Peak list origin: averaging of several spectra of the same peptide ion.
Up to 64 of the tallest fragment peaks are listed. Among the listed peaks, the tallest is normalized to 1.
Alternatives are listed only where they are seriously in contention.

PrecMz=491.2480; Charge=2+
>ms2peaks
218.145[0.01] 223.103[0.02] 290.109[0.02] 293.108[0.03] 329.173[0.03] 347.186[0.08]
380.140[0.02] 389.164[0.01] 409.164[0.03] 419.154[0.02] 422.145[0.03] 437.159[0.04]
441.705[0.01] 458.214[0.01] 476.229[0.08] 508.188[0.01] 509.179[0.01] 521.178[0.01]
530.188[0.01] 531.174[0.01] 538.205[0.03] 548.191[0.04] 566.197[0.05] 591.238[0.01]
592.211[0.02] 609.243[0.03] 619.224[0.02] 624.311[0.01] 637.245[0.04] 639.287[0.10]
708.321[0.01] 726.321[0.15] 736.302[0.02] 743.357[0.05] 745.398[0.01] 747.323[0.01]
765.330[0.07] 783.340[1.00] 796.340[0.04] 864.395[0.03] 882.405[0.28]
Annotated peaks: 783.340 is y7, 882.405 is y8, 726.321 is y6, 639.287 is y5, 347.186 is y3, 476.229 is y4, 765.330 is y7-H2O, 437.159 is int. GSYE, 864.395 is y8-H2O, 329.173 is y3-H2O, 293.108 is int. YE, 422.145 is int. YEE, 380.140 is int. SYE, 458.214 is y4-H2O, 441.705 is y8++, 218.145 is y2, 509.179 is int. SYEE
Peptide: VVGSYEEAK
P(correct): 99%
Not ruled out: none
Matched intensity: 79%
Residues the ladder does not order: A8-K9

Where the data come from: The sample analysed here came from Zea mays. MS/MS fragmentation: CID.